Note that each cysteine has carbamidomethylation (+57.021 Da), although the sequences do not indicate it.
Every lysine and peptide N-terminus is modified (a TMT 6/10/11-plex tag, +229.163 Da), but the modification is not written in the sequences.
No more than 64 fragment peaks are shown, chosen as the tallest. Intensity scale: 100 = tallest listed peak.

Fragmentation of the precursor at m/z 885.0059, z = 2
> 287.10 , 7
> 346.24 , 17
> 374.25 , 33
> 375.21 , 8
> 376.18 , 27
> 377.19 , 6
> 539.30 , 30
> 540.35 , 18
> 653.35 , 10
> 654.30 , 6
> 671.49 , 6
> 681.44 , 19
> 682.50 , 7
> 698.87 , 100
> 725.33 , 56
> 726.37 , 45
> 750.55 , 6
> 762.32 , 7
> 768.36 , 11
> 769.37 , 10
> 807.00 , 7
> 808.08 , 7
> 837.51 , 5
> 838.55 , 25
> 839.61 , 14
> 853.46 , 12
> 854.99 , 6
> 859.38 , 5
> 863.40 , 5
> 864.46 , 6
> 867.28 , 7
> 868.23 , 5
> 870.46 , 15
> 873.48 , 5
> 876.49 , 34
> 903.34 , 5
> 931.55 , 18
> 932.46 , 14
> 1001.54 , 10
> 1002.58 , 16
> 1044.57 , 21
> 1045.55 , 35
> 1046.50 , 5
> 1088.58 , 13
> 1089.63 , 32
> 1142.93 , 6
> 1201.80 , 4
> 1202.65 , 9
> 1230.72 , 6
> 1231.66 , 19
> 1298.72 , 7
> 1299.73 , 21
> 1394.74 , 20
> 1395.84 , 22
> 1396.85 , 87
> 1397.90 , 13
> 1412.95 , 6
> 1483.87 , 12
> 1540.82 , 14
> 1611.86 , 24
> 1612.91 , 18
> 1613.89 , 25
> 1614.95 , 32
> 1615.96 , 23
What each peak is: y1 (376.18); y2 (539.30); y3 (725.33); y4 (838.55); y5 (1001.54); y6 (1088.58); y7 (1201.80); y8 (1298.72); y9 (1395.84); y9^2+ (698.87); b1 (287.10); b2 (374.25); b5 (681.44); b6 (768.36); b7 (931.55); b8 (1044.57); b9 (1230.72); b6-H2O (750.55); a2 (346.24); a9 (1202.65); p-H2O^2+ (876.49); b2 iso1 (375.21); y1 iso1 (377.19); b5 iso1 (682.50); y4 iso1 (839.61)
What it could be: {"GSPPISYIWYK": 0.99}
Modified residues: only the fixed ones
Elemental formula: C81[13C]8H131N15[15N]2O20
Theoretical neutral mass: 1767.9965 Da
Matched intensity: 45%
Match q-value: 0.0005
Protein: V-set and immunoglobulin domain-containing protein 4 (VSIG4, Q9Y279)
Residues: 169-179
Protein's organism: Homo sapiens
Order taken from the database: none

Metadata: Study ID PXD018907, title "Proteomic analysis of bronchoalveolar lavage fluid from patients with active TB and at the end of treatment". In terms of species, the sample is from Homo sapiens. Exploratory study of the host proteome in bronchoalveolar lavage fluid supernatant from tuberculosis patients, comparing active pretreatment TB cases with clinically cured patients at the end of standard 6-month therapy (one of whom later relapsed). All ten patient samples were multiplexed in a single TMT 10-plex set and fractionated into 10 fractions before LC-MS. Recorded for this sample: material: bronchoalveolar lavage fluid supernatant; mixed groups: active TB pretreatment and end of treatment in one TMT set; extract: albumin and IgG depleted, C18 StageTip fractionated peptides; fraction: fraction 9. Enzyme: trypsin. MS2 spectra: CID, acquired on Orbitrap Fusion Lumos. Fragments were measured at unit resolution, so match them within 0.5 m/z.